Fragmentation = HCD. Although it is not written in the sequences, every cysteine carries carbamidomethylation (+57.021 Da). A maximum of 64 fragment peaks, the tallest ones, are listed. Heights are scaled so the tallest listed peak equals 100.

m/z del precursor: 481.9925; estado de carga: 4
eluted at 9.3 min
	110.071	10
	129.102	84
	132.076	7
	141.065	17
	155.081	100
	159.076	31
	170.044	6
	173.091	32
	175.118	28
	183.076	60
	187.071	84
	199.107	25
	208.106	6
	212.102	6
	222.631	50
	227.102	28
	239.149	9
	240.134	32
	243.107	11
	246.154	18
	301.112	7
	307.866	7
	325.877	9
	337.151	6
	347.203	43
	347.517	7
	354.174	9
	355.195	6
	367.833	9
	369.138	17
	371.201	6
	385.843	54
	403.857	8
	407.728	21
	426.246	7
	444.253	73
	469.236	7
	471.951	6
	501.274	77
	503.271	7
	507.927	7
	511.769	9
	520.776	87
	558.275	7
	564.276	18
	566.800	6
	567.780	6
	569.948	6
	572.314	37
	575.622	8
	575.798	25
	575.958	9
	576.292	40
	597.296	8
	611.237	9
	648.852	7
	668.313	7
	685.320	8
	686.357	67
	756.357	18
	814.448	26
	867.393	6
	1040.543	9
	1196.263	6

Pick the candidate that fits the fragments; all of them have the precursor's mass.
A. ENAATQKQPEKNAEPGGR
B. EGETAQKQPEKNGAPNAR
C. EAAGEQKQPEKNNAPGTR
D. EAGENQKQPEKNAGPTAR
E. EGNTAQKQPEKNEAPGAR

Choice D (EAGENQKQPEKNAGPTAR).

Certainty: near certain, 99%
Assigned peaks:
m/z 155.08: internal-GP
m/z 159.08: internal-GE-CO
m/z 173.09: a2
m/z 175.12: y1
m/z 183.08: b2-H2O
m/z 187.07: internal-GE
m/z 199.11: internal-PT
m/z 222.63: y4^2
m/z 227.10: internal-PE
m/z 243.11: internal-NQ
m/z 246.15: y2
m/z 301.11: internal-GEN
m/z 347.20: y3
m/z 347.52: y10^3
m/z 355.20: internal-PEK
m/z 369.14: b4-H2O
m/z 371.20: internal-NQK
m/z 407.73: y8^2
m/z 426.25: y4-H2O
m/z 444.25: y4
m/z 469.24: internal-PEKN
m/z 501.27: y5
m/z 511.77: y10-H2O^2
m/z 520.78: y10^2
m/z 572.31: y6
m/z 575.62: y16^3
m/z 575.80: y11-H2O^2
m/z 575.96: y16^3 iso1
m/z 576.29: y11-NH3^2
m/z 597.30: internal-PEKNAG
m/z 611.24: b6-H2O
m/z 648.85: y12^2
m/z 668.31: b12-H2O^2
m/z 686.36: y7
m/z 814.45: y8
m/z 867.39: b8-H2O
m/z 1040.54: y10